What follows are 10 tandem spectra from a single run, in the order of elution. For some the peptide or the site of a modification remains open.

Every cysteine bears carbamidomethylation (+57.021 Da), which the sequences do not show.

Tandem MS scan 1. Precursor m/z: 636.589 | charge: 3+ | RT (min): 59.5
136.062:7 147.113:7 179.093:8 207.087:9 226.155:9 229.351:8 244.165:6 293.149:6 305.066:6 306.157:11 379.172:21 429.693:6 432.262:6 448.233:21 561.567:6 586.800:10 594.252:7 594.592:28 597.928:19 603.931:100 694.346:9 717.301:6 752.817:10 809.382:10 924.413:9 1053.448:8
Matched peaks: 147.113: y1; 432.262: y3; 694.346: y5; 809.382: y6; 924.413: y7; 1053.448: y8; 717.301: y12++; 752.817: y13++; 305.066: b2; 207.087: b2-H3PO4; 306.157: b3-H3PO4; 448.233: b5-H3PO4; 293.149: b6-H3PO4++; 379.172: b8-H3PO4++; 603.931: p-H3PO4+++
Peptide candidates:
- S(+79.97)HVAAHGDEDDFDREK (near certain)
Bonds covered: 9 of 15

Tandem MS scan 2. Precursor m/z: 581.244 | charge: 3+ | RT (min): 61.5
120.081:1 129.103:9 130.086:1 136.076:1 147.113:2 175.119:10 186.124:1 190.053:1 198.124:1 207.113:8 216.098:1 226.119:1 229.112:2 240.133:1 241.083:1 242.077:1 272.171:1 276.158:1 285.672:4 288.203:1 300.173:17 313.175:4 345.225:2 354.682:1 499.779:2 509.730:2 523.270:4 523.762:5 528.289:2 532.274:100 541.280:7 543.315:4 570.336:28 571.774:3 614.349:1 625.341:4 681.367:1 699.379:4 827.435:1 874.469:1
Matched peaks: 175.119: y1; 288.203: y2; 345.225: y3; 570.336: y5; 285.672: y5++; 699.379: y6; 827.435: y7; 681.367: y6-H2O
Peptide candidates:
- MGKSGDDGS(+79.97)QEPQGIR (toss-up)
- MGKS(+79.97)GDDGSQEPQGIR (long shot)
These differ only in where the modification sits.

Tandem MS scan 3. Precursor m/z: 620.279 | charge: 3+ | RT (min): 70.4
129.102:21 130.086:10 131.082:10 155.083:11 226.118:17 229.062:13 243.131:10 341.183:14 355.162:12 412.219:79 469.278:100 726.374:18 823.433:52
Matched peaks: 469.278: y4; 726.374: y7; 823.433: y8; 412.219: y8++; 129.102: y1-H2O; 130.086: y1-NH3; 131.082: a2; 155.083: int. PG; 226.118: int. PQ; 355.162: int. EPGA
Peptide candidates:
- SANNT(+79.97)PELEPGAEPPQK (toss-up)
- S(+79.97)ANNTPELEPGAEPPQK (long shot)
These differ only in where the modification sits.

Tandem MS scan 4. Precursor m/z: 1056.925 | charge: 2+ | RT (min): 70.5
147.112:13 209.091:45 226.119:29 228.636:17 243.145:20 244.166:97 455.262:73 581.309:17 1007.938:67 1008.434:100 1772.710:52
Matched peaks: 147.112: y1; 244.166: y2; 455.262: y4; 243.145: b2; 581.309: y6-H3PO4; 1772.710: y16-H3PO4; 226.119: b2-NH3; 1007.938: p-H3PO4++; 1008.434: p-H3PO4++ isotope
Peptide candidates:
- NKSENEEDDMELGS(+79.97)PNPK (very likely)
Bonds covered: 4 of 17

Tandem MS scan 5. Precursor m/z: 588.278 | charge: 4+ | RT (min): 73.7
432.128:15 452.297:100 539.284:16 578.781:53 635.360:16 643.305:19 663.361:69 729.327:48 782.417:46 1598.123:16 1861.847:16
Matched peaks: 782.417: y7; 578.781: y11++; 643.305: y12++; 729.327: y14++; 663.361: b5; 452.297: b4-H3PO4; 635.360: a5
Peptide candidates:
- LRS(+79.97)ILTEGDEGSETPKSDAHK (very likely)
Bonds covered: 5 of 20

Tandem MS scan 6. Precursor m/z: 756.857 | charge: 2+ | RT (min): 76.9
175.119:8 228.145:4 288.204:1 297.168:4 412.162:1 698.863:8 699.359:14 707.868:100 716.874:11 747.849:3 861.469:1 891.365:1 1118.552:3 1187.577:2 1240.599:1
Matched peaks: 175.119: y1; 288.204: y2; 861.469: y7; 228.145: b2; 1187.577: y10-H3PO4; 297.168: b3-H3PO4; 707.868: p-H3PO4++; 747.849: p-H2O++
Peptide candidates:
- RAS(+79.97)QETEETLLR (very likely)
Bonds covered: 4 of 11

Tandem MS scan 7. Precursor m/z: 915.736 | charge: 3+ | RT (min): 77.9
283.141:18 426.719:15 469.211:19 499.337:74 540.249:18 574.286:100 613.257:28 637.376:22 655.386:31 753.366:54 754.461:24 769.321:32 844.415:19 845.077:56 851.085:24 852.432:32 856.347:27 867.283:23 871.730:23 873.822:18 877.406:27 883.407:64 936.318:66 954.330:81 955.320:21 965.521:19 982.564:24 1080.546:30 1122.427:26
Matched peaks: 499.337: y4; 753.366: y6; 852.432: y7; 426.719: y7++; 965.521: y8; 1080.546: y9; 954.330: b8; 1122.427: b10; 655.386: y6-H3PO4; 754.461: y7-H3PO4; 982.564: y9-H3PO4; 469.211: b4-H3PO4; 540.249: b5-H3PO4; 769.321: b7-H3PO4; 856.347: b8-H3PO4; 936.318: b8-H2O; 283.141: int. PAN; 613.257: int. PANTND
Peptide candidates:
- RENS(+79.97)ANDSPANTNDVDIVSS(+79.97)PVKR (likely)

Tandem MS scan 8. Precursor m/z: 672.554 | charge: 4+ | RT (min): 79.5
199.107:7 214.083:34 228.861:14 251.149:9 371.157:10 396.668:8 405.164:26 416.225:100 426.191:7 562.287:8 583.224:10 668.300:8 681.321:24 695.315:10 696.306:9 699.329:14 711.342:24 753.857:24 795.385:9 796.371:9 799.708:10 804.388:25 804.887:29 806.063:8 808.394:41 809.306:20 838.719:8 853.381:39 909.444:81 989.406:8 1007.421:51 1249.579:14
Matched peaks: 416.225: y4; 583.224: y5; 405.164: y7++; 1007.421: y9; 668.300: y12++; 853.381: y16++; 711.342: y7-H3PO4; 909.444: y9-H3PO4; 989.406: y9-H2O; 804.388: y16-H3PO4++; 214.083: b3-H2O; 199.107: int. PT; 251.149: int. IH; 371.157: int. PSAD; 804.887: y16-H3PO4++ isotope
Peptide candidates:
- SSGGGDGTIHIPSADAKEPTPES(+79.97)PGSR (toss-up)

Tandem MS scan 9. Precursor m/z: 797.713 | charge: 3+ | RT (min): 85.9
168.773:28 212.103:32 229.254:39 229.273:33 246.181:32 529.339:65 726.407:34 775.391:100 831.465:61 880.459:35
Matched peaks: 246.181: y2; 529.339: y5; 775.391: y16++; 880.459: y18++; 726.407: y16-H3PO4++; 831.465: y18-H3PO4++; 212.103: int. PN
Peptide candidates:
- DGPNM(+15.99)TPLPVATAGGGDKS(+79.97)PSVVK (toss-up)
- DGPNM(+15.99)TPLPVAT(+79.97)AGGGDKSPSVVK (long shot)
These differ only in where the modification sits.

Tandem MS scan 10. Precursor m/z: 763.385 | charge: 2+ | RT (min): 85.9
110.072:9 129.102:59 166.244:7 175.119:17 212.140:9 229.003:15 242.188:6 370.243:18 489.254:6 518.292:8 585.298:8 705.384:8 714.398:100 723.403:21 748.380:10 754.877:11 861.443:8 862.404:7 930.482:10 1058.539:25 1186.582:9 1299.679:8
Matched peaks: 175.119: y1; 518.292: y4; 748.380: y6; 242.188: b2; 370.243: b3; 930.482: y8-H3PO4; 1058.539: y9-H3PO4; 1299.679: y11-H3PO4; 862.404: b7-NH3; 714.398: p-H3PO4++; 754.877: p-NH3++
Peptide candidates:
- KLQQS(+79.97)LTELTER (very likely)
- KLQQSLT(+79.97)ELTER (long shot)
These differ only in where the modification sits.
Bonds covered: 5 of 11

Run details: The sample comes from Caenorhabditis elegans. Conditions of this sample: material: whole animals, neuronal proteins labelled by TurboID; genotype: pan-neuronal pkc-1(A160E) gain of function; pan-neuronal TurboID; time: young adult; extract: streptavidin-enriched proteins, phosphopeptides. For digestion, trypsin was used. Spectra from Q Exactive HF, fragmentation method HCD.